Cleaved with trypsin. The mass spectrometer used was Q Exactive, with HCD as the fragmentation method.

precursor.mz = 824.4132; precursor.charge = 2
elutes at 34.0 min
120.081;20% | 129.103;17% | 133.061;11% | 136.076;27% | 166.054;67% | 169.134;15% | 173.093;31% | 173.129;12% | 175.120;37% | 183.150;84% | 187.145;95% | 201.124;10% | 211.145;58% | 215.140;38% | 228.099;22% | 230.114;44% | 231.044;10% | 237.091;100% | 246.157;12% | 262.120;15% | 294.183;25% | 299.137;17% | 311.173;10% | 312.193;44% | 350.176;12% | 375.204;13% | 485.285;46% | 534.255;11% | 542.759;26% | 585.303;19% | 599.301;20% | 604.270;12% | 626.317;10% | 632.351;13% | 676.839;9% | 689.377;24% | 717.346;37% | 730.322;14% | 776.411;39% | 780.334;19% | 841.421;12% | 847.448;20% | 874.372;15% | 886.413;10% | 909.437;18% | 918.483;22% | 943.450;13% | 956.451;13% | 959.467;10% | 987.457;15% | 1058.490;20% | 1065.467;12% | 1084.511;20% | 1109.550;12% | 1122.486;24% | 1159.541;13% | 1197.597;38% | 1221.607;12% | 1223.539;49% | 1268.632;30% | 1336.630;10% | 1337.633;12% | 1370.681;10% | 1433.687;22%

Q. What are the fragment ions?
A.
166.054 → y1
237.091 → y2
350.176 → y3
730.322 → y6
1065.467 → y9
1122.486 → y10
1223.539 → y11
1336.630 → y12
1433.687 → y13
717.346 → y13++
215.140 → b2
312.193 → b3
173.093 → y2-CH4SO
1058.490 → y10-CH4SO
1159.541 → y11-CH4SO
294.183 → b3-H2O
187.145 → a2
120.081 → immonium F
1337.633 → y12 isotope

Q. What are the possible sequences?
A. {"TLPLTGSTFHDQIAM[+15.9949]": "near certain"}

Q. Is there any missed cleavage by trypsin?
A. No missed sites.

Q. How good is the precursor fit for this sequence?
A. The m/z should be 824.4060 in theory, so the error is +8.8 ppm.